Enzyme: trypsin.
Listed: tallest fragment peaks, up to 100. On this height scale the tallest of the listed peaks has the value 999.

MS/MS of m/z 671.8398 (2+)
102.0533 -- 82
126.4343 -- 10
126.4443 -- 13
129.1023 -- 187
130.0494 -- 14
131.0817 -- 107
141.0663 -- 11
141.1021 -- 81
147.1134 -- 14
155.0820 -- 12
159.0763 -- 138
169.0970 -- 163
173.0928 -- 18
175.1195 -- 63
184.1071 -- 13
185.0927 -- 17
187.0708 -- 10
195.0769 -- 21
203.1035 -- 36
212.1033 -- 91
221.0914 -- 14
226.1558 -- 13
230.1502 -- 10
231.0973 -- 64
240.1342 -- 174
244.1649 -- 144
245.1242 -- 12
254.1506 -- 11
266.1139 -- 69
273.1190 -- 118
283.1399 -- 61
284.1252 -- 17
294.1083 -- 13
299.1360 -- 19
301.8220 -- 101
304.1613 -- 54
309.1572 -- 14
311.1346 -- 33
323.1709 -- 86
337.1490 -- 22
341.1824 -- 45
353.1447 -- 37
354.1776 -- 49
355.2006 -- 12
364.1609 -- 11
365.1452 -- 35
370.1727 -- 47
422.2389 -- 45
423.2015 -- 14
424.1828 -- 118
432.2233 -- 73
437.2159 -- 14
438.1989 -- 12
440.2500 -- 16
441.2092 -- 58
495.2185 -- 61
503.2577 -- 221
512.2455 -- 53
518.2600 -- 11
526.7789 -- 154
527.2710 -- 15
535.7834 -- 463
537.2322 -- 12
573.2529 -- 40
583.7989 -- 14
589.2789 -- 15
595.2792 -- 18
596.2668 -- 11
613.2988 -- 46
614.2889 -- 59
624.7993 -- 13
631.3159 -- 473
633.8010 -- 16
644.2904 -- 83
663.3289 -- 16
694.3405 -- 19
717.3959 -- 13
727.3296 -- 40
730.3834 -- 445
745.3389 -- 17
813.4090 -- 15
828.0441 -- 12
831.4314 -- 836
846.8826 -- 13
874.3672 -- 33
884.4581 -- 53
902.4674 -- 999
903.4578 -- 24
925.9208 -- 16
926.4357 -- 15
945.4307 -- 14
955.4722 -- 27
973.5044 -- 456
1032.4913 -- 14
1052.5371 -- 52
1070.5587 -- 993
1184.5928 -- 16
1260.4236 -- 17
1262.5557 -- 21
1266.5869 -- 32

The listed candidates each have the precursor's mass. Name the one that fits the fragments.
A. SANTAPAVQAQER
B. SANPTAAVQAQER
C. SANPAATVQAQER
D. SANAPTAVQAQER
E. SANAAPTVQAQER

Pick C, SANPAATVQAQER. Ion matches (b and y): 12 for A, 14 for B, 18 for C, 14 for D and 14 for E.

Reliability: very high
Matched peaks: 902.4674: y8, 1070.5587: y10, 831.4314: y7, 631.3159: y5, 535.7834: y10++, 973.5044: y9, 730.3834: y6, 503.2577: y4, 240.1342: internal-PAA, 169.0970: internal-PA, 526.7789: y10-H2O++, 159.0763: b2, 273.1190: b3, 424.1828: b5-NH3, 131.0817: a2, 212.1033: internal-NP, 141.1021: internal-PA-CO, 432.2233: y3, 175.1195: y1, 283.1399: internal-ANP, 495.2185: b6-NH3, 614.2889: y5-NH3, 441.2092: b5, 304.1613: y2, 512.2455: b6, 884.4581: y8-H2O, 354.1776: internal-ANPA, 370.1727: b4, 613.2988: b7, 341.1824: internal-PAAT, 353.1447: b4-NH3, 173.0928: internal-AT, 595.2792: b7-H2O, 663.3289: p-NH3++, 440.2500: internal-PAATV, 1184.5928: y11, 527.2710: y10-NH3++, 423.2015: b5-H2O, 583.7989: y11-H2O++, 184.1071: internal-NP-CO, 245.1242: a3, 155.0820: internal-AT-H2O, 596.2668: b7-NH3, 141.0663: b2-H2O